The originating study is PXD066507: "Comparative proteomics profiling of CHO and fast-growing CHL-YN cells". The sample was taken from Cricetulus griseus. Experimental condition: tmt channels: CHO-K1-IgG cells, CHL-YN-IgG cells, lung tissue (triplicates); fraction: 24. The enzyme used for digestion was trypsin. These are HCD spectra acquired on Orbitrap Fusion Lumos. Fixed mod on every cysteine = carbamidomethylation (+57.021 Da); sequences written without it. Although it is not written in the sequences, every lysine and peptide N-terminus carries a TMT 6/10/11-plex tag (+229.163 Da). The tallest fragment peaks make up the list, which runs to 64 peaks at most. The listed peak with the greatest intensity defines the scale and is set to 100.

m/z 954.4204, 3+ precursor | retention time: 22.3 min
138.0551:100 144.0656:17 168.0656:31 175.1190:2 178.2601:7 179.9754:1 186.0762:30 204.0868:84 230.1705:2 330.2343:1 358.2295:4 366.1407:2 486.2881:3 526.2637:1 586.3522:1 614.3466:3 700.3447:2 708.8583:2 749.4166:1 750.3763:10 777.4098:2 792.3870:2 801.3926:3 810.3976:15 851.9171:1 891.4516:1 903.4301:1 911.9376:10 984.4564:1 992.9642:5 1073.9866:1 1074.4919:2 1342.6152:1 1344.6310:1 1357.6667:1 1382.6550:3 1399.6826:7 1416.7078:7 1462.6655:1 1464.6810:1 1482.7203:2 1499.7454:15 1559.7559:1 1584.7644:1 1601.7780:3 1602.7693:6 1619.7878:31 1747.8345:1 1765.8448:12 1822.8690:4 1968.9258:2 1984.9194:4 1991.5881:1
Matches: {"QQQYN[+1444.5339]STYR": "90%"}
Chemical formula: C114[13C]4H186N21[15N]O59 | Matched intensity: 83% | Source protein: Ig-like domain-containing protein (A0A8C2MFY8) | Location: 176-184 | Taxon: Cricetulus griseus | Observed mass: 2860.239 Da | Residues the ladder does not order: S6-Y8
What each peak is: 138.0551 oxonium HexNAc fragment | 144.0656 oxonium HexNAc fragment | 168.0656 oxonium HexNAc-2H2O | 175.1190 y1 | 186.0762 oxonium HexNAc-H2O | 204.0868 oxonium HexNAc | 230.1705 tag ion | 330.2343 a1 | 358.2295 b1 | 366.1407 oxonium HexHexNAc | 486.2881 b2 | 526.2637 y4 | 586.3522 a3 | 614.3466 b3 | 708.8583 Y0++ | 749.4166 a4 | 777.4098 b4 | 810.3976 Y1++ | 891.4516 b5 | 911.9376 Y2++ | 992.9642 Y3++ | 1073.9866 Y4++ | 1074.4919 Y4++ M+1 | 1416.7078 Y0 | 1619.7878 Y1 | 1765.8448 Y1+Fuc | 1822.8690 Y2 | 1968.9258 Y2+Fuc | 1984.9194 Y3